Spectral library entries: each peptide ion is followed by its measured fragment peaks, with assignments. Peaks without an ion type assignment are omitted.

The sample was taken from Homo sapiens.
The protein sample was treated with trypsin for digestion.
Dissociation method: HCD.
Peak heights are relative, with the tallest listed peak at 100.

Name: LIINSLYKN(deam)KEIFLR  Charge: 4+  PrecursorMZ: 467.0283
120.081; 60 immonium F / 136.076; 43 immonium Y / 173.128; 19 internal SL-CO / 174.087; 9 internal NS-CO / 175.119; 30 y(1) / 183.113; 12 internal SL-H2O / 199.180; 100 a(2) / 201.124; 6 internal SL / 202.082; 18 internal NS / 227.175; 13 b(2) /
228.134; 9 internal IN / 244.129; 9 internal KN(deam) / 288.202; 11 y(2) / 292.165; 18 internal YK / 297.155; 17 internal INS-H2O / 315.165; 24 internal INS / 435.270; 24 y(3) / 548.356; 27 y(4) / 677.397; 34 y(5) / 706.398; 14 y(11)++ /
763.422; 13 y(12)++ / 805.490; 43 y(6) / 903.492; 8 y(7)-NH3 / 920.520; 73 y(7) / 1048.609; 26 y(8) / 1211.669; 13 y(9)
Estimated probability: 99%